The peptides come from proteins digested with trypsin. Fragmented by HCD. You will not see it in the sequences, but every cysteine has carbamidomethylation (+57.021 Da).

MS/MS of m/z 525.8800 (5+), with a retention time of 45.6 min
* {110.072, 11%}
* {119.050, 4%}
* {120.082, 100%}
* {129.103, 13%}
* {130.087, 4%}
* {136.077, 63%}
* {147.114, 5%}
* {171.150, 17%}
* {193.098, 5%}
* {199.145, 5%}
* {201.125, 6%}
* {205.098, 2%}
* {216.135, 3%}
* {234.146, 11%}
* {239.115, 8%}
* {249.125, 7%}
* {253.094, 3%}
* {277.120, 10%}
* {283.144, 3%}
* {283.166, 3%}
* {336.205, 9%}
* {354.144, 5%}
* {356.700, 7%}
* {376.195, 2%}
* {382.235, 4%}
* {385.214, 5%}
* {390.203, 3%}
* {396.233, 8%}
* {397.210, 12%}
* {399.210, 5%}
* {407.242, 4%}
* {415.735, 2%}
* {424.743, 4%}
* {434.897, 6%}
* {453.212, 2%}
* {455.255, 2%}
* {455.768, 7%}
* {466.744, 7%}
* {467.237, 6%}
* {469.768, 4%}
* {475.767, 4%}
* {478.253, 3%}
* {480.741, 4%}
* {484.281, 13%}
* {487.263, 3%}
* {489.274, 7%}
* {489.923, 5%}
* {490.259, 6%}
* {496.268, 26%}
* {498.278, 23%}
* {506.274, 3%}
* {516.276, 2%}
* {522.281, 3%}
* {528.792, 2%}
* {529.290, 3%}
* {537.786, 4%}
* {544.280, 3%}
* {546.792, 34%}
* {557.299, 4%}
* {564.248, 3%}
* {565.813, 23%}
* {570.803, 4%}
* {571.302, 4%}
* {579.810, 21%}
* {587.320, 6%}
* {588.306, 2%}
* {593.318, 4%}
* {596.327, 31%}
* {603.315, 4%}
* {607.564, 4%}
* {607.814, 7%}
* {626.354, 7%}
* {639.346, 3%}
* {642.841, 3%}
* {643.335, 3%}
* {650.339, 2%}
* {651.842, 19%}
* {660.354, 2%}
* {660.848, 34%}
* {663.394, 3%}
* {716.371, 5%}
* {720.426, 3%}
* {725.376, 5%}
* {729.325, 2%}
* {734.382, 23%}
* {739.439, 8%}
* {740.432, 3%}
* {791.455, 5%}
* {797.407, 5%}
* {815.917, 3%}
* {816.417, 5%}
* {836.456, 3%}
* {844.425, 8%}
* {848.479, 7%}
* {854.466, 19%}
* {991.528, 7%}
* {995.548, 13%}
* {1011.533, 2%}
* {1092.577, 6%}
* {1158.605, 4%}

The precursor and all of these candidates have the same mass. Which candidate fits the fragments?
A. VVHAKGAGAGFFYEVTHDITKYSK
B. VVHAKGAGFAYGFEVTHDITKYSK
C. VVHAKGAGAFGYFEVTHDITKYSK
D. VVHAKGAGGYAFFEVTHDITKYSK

Best fit: C
Count the b and y ions that match: 25 for A, 23 for B, 29 for C and 23 for D.

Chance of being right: 99%
Fragment assignments:
110.072,Imm-H
120.082,Imm-F
129.103,y1-H2O
130.087,y1-NH3
136.077,Imm-Y
147.114,y1
171.150,a2
199.145,b2
201.125,int(VT)
205.098,int(FG)
216.135,y2-H2O
234.146,y2
239.115,int(TH)
249.125,int(FE-CO)
253.094,int(HD)
277.120,int(FE)
336.205,b3
354.144,int(THD)
396.233,b9++
397.210,y3
407.242,b4
453.212,int(VTHD)
469.768,b10++
487.263,y8-H2O++
489.274,b11-H2O++
489.923,y12+++
490.259,y12+++ iso1
496.268,y8++
498.278,b11++
522.281,precursor-H2O^5
537.786,y9-H2O++
544.280,y13+++
546.792,y9++
570.803,b12-H2O++
571.302,b12-NH3++
579.810,b12++
587.320,y10-H2O++
596.327,y10++
626.354,y5
651.842,y11-H2O++
660.848,y11++
663.394,b7
720.426,b8
725.376,y12-H2O++
734.382,y12++
739.439,y6
791.455,b9
815.917,y13++
816.417,y13++ iso1
836.456,y7-H2O
844.425,y14++
854.466,y7
991.528,y8
995.548,b11
1092.577,y9
1158.605,b12